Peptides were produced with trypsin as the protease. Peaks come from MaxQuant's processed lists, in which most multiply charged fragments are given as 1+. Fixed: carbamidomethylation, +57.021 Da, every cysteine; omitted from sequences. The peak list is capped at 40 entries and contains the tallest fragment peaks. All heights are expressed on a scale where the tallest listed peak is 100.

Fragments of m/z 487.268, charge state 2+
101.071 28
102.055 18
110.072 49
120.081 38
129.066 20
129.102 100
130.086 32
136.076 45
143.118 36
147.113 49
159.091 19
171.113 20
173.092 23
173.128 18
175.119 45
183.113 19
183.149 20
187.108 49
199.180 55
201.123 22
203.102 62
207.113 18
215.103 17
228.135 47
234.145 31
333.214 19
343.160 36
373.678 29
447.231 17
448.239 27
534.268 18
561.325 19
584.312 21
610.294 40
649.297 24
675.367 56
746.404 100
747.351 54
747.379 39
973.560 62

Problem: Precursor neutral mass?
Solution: Mass (neutral) 972.521 Da, computed as (m/z − 1.00728) × 2.

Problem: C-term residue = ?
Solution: K, that is, lysine.

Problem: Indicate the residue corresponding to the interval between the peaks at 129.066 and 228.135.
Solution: Between the peaks lies a gap of 99.069, matching valine (V), for which the residue mass is 99.068.

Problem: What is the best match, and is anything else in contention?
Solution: AGVANLDVSK (confidence 0.99)

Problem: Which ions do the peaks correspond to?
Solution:
746.404	y7
129.102	y1-H2O
675.367	y6
147.113	y1
228.135	b3
343.160	internal NLD
130.086	y1-NH3
234.145	y2
101.071	a2
448.239	y4
129.066	b2
561.325	y5
333.214	y3

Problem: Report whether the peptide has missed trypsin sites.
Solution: None.

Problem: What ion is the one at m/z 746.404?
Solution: The peak at m/z 746.404 is the ion y7, which here means the last 7 residues (ANLDVSK), charge 1+.

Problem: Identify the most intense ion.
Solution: The m/z 746.404 peak is y7, meaning the last 7 residues (ANLDVSK), charge 1+.